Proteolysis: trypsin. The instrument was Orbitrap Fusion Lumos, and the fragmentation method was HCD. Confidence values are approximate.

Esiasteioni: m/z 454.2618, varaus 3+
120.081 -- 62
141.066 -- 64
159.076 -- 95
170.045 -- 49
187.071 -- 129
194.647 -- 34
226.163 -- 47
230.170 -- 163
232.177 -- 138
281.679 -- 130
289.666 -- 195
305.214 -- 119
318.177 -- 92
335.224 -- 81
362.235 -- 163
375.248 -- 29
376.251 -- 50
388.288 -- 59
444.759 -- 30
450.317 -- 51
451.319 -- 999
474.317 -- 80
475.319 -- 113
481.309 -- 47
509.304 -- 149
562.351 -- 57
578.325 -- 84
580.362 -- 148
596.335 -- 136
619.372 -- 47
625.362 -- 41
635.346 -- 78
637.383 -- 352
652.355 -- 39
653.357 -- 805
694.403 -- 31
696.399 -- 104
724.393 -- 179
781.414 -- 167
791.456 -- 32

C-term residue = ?
K (lysine).

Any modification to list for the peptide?
Yes, the peptide has a TMTpro tag on the N-terminus and a TMTpro tag on K8.

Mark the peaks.
451.319 [y1+], 226.163 [y1++], 580.362 [y2+], 637.383 [y3+], 362.235 [b1+], 509.304 [b2+], 596.335 [b3+], 653.357 [b4+], 724.393 [b5+], 781.414 [b6+], 562.351 [y2-H2O+], 281.679 [y2-H2O++], 619.372 [y3-H2O+], 578.325 [b3-H2O+], 635.346 [b4-H2O+], 481.309 [a2+], 625.362 [a4+], 696.399 [a5+], 159.076 [GE-CO internal], 187.071 [GE internal], 120.081 [Imm-F], 305.214 [whole tag]

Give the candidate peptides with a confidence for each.
  (+304.21)-GFSGAGEK(+304.21) [0.99]

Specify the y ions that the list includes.
y1, y2 and y3.